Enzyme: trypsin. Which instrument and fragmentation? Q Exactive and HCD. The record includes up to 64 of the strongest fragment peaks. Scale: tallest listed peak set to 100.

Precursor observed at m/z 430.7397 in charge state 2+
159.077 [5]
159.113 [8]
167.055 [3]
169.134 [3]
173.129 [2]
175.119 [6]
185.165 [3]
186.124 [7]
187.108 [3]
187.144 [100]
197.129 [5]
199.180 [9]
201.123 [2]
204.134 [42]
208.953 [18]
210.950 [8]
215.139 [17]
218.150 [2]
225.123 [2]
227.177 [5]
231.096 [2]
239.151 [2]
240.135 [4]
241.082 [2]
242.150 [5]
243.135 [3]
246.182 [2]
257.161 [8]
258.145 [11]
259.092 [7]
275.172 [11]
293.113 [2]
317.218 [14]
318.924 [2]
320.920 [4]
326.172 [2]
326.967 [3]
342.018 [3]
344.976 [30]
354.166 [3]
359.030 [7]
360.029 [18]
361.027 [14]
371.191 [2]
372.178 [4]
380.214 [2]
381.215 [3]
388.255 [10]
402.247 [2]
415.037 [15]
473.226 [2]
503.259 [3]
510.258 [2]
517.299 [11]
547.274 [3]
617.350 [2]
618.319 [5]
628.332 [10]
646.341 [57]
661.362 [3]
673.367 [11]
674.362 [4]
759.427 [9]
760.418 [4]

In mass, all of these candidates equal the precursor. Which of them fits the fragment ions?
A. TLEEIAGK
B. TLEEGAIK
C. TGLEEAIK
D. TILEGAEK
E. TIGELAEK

Answer: A (TLEEIAGK). How many b and y ions match? 9 for A, 7 for B, 3 for C, 4 for D and 4 for E.

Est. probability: 95%
Identified fragments: 187.144 (a2) | 646.341 (y6) | 204.134 (y2) | 215.139 (b2) | 517.299 (y5) | 275.172 (y3) | 258.145 (y3-NH3) | 628.332 (y6-H2O) | 388.255 (y4) | 759.427 (y7) | 257.161 (y3-H2O) | 259.092 (internal EE) | 186.124 (y2-H2O) | 242.150 (internal IAG) | 197.129 (b2-H2O) | 372.178 (internal LEE) | 187.108 (y2-NH3) | 354.166 (internal LEE-H2O) | 243.135 (internal LE) | 326.172 (b3-H2O) | 371.191 (internal EIAG) | 473.226 (b4) | 241.082 (internal EE-H2O) | 225.123 (internal LE-H2O) | 231.096 (internal EE-CO) | 380.214 (y7++)